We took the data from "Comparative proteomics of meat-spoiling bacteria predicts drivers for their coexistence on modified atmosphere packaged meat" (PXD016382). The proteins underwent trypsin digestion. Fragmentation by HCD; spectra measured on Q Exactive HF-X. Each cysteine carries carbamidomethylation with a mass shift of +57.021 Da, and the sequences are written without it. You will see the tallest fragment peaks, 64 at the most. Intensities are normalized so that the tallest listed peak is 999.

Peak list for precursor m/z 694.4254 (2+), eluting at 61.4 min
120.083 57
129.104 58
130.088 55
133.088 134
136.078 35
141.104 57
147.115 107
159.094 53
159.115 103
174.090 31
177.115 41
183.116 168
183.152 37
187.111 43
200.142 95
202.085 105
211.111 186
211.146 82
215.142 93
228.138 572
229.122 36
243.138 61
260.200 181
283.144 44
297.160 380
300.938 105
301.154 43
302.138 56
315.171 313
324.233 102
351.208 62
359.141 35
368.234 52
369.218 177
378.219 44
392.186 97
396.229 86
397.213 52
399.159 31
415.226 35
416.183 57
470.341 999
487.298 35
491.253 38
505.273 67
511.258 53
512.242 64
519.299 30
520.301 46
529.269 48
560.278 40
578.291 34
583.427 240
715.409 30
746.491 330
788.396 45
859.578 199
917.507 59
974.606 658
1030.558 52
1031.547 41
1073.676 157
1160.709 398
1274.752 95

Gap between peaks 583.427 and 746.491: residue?
The distance between the peaks is 163.064, which fits the residue mass of tyrosine (Y), 163.063.

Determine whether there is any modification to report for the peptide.
Nope.

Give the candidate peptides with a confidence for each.
INSVDLYLPILK, almost certain, 99%

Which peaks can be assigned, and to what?
mz,ion
470.341,y4
974.606,y8
228.138,b2
1160.709,y10
297.160,b3-H2O
746.491,y6
315.171,b3
583.427,y5
859.578,y7
211.111,b2-NH3
260.200,y2
1073.676,y9
147.115,y1
202.085,NS internal
159.115,SV-CO internal
324.233,LPI internal
392.186,DLY internal
200.142,a2
1274.752,y11
396.229,b4-H2O
211.146,LP internal
505.273,DLYL internal
512.242,b5-NH3
129.104,y1-H2O
416.183,NSVD internal
302.138,SVD internal
130.088,y1-NH3
511.258,b5-H2O
397.213,b4-NH3
529.269,b5
788.396,b7-NH3
283.144,NSV-H2O internal
301.154,NSV internal
187.111,SV internal
491.253,VDLY internal
183.152,LP-CO internal
229.122,DL internal
136.078,imm. Y
415.226,SVDL internal
487.298,LYLP internal
174.090,NS-CO internal

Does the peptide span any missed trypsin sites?
No missed cleavages.

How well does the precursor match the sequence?
Theoretical m/z 694.4134; mass error +17.3 ppm.

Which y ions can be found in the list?
y1, y2, y4, y5, y6, y7, y8, y9, y10 and y11.